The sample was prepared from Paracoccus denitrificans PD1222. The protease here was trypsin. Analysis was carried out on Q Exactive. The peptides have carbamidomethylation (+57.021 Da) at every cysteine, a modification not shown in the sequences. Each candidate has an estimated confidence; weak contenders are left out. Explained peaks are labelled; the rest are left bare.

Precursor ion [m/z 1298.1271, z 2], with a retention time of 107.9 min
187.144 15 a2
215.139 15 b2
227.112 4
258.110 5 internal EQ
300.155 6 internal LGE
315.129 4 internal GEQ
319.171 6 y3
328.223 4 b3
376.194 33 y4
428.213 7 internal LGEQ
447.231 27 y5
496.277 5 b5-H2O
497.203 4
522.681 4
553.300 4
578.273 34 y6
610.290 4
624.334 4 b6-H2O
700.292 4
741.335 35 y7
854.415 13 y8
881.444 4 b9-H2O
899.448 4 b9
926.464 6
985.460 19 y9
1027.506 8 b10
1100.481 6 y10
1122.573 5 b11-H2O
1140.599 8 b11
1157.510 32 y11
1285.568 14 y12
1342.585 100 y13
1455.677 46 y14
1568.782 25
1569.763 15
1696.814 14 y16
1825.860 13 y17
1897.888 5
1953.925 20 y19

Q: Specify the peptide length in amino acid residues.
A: Residues: 25.

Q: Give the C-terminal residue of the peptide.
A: Arginine, symbol R.

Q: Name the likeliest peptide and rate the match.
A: TILGEQGAEQLLGQGDMLYMAGGSR - high